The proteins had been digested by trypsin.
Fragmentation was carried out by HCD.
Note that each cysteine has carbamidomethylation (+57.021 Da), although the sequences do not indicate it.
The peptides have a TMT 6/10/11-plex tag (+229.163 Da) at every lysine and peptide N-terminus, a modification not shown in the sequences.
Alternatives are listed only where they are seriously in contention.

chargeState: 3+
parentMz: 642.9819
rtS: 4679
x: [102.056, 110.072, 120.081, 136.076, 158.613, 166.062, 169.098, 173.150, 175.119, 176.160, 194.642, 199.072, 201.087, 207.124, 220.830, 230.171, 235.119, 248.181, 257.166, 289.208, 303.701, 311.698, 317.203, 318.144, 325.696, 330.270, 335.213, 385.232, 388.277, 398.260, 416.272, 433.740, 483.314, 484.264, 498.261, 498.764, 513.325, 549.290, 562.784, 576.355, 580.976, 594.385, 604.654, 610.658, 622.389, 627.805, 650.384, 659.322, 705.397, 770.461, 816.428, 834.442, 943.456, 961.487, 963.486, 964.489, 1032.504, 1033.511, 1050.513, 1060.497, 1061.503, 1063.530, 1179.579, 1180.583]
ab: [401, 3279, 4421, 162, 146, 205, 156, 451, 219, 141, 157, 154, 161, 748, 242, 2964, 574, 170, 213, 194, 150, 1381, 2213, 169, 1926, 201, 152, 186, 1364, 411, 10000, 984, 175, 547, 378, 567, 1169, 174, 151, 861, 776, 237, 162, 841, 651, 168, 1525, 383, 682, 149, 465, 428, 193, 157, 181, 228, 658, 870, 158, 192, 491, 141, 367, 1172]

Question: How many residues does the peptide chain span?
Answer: Residue count: 12.

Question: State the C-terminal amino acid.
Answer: A (alanine).

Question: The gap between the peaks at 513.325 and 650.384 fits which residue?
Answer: Gap of 137.059 observed, consistent with residue mass 137.059 for histidine (H).

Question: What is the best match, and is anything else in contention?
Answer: SVPHFS[+79.9663]EEEKEA (confidence 99%)

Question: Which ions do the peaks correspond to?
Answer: E immonium (102.056), H immonium (110.072), F immonium (120.081), y2-H2O (201.087), PH-CO internal (207.124), intact tag (230.171), PH internal (235.119), a1 (289.208), b1 (317.203), b4^2 (325.696), a2 (388.277), b2-H2O (398.260), b2 (416.272), b6-H3PO4^2 (433.740), b7-H3PO4^2 (498.261), b3 (513.325), b8-H3PO4^2 (562.784), y3 (576.355), a4 (622.389), b4 (650.384), y4 (705.397), y5-H2O (816.428), y5 (834.442), y6 (963.486), y7-H3PO4 (1032.504), y8-H3PO4 (1179.579)

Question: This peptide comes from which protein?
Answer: Neuroendocrine protein 7B2 (Scg5, P12961), residues 200 to 211.

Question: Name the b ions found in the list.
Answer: b1, b2, b3 and b4.

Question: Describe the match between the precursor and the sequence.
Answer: The computed m/z is 642.9799; the error is therefore +3.2 ppm.